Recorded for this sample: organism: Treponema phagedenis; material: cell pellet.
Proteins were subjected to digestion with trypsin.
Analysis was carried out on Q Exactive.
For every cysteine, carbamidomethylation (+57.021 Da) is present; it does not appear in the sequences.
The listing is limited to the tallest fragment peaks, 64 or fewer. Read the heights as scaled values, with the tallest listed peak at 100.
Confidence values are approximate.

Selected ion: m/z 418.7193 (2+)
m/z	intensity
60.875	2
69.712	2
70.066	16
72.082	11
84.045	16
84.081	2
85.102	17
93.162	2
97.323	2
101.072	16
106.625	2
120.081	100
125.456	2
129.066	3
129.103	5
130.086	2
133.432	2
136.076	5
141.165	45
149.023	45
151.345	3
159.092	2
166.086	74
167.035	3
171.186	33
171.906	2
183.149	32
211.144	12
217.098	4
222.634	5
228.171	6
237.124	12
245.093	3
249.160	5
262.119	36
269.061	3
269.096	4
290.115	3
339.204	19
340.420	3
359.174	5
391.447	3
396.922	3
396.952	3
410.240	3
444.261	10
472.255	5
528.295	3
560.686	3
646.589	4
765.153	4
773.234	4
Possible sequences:
#1 FNPIQAF (0.95)
Modifications: none
Formula: C41H57N9O10
Calculated mass: 835.4228 Da
Error: +1.4 ppm
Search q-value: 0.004
Termini: one end was not made by the enzyme
Marked peaks:
70.066,P immonium
84.045,Q-17 immonium
101.072,Q immonium
120.081,F immonium
166.086,y1
183.149,int. PI-28
211.144,int. PI
237.124,y2
245.093,b2-17
262.119,b2
339.204,int. PIQ
359.174,b3
410.240,int. PIQA
444.261,a4
472.255,b4